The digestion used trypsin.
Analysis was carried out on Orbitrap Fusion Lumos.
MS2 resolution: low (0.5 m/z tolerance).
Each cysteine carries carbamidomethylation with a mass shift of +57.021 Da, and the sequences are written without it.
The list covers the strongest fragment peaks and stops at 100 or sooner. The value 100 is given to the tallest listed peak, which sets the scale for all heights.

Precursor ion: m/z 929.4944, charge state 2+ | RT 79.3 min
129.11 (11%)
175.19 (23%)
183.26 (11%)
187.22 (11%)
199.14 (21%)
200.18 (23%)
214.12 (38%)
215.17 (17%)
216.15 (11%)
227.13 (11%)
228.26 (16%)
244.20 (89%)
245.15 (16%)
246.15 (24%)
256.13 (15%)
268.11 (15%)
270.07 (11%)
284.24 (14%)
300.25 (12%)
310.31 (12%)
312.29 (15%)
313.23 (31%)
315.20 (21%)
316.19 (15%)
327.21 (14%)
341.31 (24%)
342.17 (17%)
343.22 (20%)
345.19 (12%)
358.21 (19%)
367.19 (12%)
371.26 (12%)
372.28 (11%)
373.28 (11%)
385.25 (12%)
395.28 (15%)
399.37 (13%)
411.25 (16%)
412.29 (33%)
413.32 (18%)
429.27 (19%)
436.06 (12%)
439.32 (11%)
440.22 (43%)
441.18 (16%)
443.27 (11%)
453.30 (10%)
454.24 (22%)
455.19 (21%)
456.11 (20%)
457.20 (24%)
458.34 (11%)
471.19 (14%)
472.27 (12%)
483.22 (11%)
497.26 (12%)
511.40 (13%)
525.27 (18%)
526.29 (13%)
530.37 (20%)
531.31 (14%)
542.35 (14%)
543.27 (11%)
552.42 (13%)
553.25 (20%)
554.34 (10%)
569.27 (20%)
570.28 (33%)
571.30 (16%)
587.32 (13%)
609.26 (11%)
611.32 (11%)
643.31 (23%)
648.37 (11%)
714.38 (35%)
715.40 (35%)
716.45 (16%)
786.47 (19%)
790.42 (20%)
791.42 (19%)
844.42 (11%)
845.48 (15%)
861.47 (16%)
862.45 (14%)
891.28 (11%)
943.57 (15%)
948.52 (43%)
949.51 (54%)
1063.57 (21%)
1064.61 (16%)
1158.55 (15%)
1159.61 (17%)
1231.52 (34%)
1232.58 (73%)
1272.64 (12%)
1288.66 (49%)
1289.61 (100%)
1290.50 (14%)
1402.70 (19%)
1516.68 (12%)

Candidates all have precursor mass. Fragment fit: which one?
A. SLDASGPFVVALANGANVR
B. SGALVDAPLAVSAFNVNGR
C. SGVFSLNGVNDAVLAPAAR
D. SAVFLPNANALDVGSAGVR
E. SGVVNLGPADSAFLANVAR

The peptide is SGVVNLGPADSAFLANVAR (E).

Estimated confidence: secure, 99%
Assigned peaks:
- 175.19: y1
- 246.15: y2
- 345.19: y3
- 530.37: y5
- 643.31: y6
- 790.42: y7
- 861.47: y8
- 948.52: y9
- 1063.57: y10
- 1231.52: y12
- 1288.66: y13
- 244.20: b3
- 343.22: b4
- 457.20: b5
- 570.28: b6
- 327.21: y3-H2O
- 844.42: y8-NH3
- 439.32: b5-H2O
- 440.22: b5-NH3
- 553.25: b6-NH3
- 609.26: b7-H2O
- 315.20: a4
- 429.27: a5
- 542.35: a6
- 441.18: b5-NH3+i
- 571.30: b6+i
- 1064.61: y10+i